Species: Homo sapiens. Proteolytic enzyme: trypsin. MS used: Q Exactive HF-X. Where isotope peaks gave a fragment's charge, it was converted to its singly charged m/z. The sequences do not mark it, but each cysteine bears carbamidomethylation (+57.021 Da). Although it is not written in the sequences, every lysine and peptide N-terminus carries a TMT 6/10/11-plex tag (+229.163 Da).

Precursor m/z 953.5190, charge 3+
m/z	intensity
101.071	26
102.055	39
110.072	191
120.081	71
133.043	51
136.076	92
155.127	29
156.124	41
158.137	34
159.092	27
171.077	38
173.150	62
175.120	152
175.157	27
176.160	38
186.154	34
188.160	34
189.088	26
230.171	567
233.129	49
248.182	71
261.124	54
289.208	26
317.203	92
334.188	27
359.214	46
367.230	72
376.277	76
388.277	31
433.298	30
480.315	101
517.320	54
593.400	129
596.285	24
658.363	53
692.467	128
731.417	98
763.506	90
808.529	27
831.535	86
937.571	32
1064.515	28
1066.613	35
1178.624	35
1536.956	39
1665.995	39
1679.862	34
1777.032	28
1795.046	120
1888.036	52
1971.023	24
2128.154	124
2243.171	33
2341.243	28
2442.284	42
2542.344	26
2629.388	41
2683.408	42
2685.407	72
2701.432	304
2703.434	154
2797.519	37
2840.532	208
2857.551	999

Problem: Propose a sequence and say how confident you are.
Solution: SVTVDSMDEEKIEEYLKR - firm, 99%

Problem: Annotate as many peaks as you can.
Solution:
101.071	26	?
102.055	39	imm E
110.072	191	?
120.081	71	?
133.043	51	?
136.076	92	imm Y
155.127	29	?
156.124	41	?
158.137	34	?
159.092	27	?
171.077	38	?
173.150	62	?
175.120	152	y1
175.157	27	?
176.160	38	?
186.154	34	?
188.160	34	?
189.088	26	?
230.171	567	tag ion
233.129	49	?
248.182	71	?
261.124	54	?
289.208	26	a1
317.203	92	b1
334.188	27	?
359.214	46	?
367.230	72	?
376.277	76	?
388.277	31	a2
433.298	30	?
480.315	101	?
517.320	54	b3
593.400	129	?
596.285	24	?
658.363	53	?
692.467	128	?
731.417	98	b5
763.506	90	?
808.529	27	y4
831.535	86	?
937.571	32	y5
1064.515	28	b8
1066.613	35	y6
1178.624	35	?
1536.956	39	y8
1665.995	39	y9
1679.862	34	b11
1777.032	28	y10-18
1795.046	120	y10
1888.036	52	?
1971.023	24	?
2128.154	124	y13
2243.171	33	y14
2341.243	28	?
2442.284	42	?
2542.344	26	y17
2629.388	41	?
2683.408	42	?
2685.407	72	?
2701.432	304	?
2703.434	154	?
2797.519	37	?
2840.532	208	?
2857.551	999	?

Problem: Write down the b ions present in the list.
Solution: b1, b3, b5, b8 and b11.

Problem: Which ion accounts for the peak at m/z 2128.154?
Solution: Ion y13 is the peak at m/z 2128.154: the last 13 residues (SMDEEKIEEYLKR), charge 1+.

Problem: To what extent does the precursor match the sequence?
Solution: The mass error is 0.0 ppm, as the calculated m/z is 953.5190.

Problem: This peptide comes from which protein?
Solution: Transcription initiation factor IIE subunit beta (GTF2E2, P29084), residues 222 to 239.